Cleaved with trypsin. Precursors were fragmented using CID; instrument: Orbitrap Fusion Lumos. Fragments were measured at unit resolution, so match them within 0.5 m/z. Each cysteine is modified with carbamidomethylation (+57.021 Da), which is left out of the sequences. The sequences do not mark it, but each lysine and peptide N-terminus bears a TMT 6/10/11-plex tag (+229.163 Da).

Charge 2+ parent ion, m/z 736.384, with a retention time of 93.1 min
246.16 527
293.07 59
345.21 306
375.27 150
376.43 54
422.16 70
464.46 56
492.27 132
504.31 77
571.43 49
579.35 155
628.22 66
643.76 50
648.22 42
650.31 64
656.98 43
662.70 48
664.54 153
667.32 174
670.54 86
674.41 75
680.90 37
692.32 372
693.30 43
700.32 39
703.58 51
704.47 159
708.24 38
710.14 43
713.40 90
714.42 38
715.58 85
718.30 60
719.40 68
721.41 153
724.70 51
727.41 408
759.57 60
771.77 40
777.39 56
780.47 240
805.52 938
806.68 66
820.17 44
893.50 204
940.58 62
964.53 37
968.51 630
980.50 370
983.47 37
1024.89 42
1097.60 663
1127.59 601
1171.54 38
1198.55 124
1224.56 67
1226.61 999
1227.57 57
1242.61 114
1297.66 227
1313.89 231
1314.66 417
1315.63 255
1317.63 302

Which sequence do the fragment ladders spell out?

The precursor at m/z 736.384, charge 2+, has a neutral mass of 1470.753 Da.

y ladder (C-terminus first), start = water + proton (19.018):
y2 246.16: +227.14 = a gap that could be A + R, or L/I + N, or Q + V
y3 375.27: +129.11 = E
y4 504.31: +129.04 = E
y5 667.32: +163.01 = Y
y6 780.47: +113.15 = L/I
y7 893.50: +113.03 = L/I
y8 980.50: +87.00 = S
y9 1127.59: +147.09 = F
Final y -> MH+: 344.17 = D with the terminal +229.16

Here is the b series, read from the N-terminus and starting from a proton (1.007):
b1 345.21: +344.20 = D with the terminal +229.16
b2 492.27: +147.06 = F
b3 579.35: +87.08 = S
b4 692.32: +112.97 = L/I
b5 805.52: +113.20 = L/I
b6 968.51: +162.99 = Y
b7 1097.60: +129.09 = E
b8 1226.61: +129.01 = E
b9 1297.66: +71.05 = A
MH+ - H2O - last b ion: 156.09 = R

The matching sequence is DFSLLYEEAR, which has a calculated mass of 1470.756 Da. The mass differences alone cannot distinguish L from I.

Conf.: firm, 99%
Marked peaks: 246.16: y2 +AR; 375.27: y3 +E; 504.31: y4 +E; 667.32: y5 +Y; 780.47: y6 +L; 893.50: y7 +L; 980.50: y8 +S; 1127.59: y9 +F; 345.21: b1 +D; 492.27: b2 +F; 579.35: b3 +S; 692.32: b4 +L; 805.52: b5 +L; 968.51: b6 +Y; 1097.60: b7 +E; 1226.61: b8 +E; 1297.66: b9 +A; 650.31: y5-NH3; 674.41: b4-H2O; 664.54: a4; 940.58: a6; 1198.55: a8; 727.41: parent-H2O^2+; 376.43: y3 M+1; 693.30: b4 M+1; 806.68: b5 M+1; 1227.57: b8 M+1